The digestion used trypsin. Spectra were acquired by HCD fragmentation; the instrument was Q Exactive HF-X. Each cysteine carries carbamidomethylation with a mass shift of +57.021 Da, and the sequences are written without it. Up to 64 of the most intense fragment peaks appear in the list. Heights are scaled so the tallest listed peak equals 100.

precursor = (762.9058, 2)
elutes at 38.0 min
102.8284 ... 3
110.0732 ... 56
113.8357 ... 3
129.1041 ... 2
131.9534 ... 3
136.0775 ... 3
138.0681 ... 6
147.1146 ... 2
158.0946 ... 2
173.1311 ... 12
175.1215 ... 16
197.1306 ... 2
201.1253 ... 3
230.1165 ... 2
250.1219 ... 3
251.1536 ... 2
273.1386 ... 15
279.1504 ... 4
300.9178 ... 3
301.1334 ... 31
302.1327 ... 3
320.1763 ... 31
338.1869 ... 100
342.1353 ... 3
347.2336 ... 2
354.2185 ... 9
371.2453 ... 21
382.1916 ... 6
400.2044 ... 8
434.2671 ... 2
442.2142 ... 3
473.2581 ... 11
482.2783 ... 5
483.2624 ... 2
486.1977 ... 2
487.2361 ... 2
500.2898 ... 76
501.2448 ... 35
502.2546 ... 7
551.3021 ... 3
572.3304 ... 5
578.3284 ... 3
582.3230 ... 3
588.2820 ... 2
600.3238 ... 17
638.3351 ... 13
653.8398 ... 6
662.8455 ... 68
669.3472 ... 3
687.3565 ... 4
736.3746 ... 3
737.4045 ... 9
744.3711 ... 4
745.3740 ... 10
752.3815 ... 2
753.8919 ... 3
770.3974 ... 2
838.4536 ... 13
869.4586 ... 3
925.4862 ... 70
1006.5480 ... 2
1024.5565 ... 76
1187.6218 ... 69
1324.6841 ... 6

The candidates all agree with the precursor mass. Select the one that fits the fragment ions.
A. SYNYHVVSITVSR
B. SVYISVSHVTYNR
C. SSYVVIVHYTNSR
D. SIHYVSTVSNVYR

Selected: D, SIHYVSTVSNVYR. How many b and y ions match? 1 for A, 2 for B, 1 for C and 14 for D.

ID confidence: almost certain
Ions assigned: immonium H 110.0732, immonium Y 136.0775, y1-NH3 158.0946, a2 173.1311, y1 175.1215, b2 201.1253, int(IH) 251.1536, int(HY-CO) 273.1386, int(HY) 301.1334, b3-H2O 320.1763, b3 338.1869, int(HYV) 400.2044, int(HYVS) 487.2361, y4 551.3021, a5 572.3304, b5 600.3238, y5 638.3351, y11-H2O++ 653.8398, y11++ 662.8455, b6-H2O 669.3472, b6 687.3565, y6 737.4045, p-H2O++ 753.8919, b7-H2O 770.3974, y7 838.4536, b8-H2O 869.4586, y8 925.4862, y9-H2O 1006.5480, y9 1024.5565, b11 1187.6218, y11 1324.6841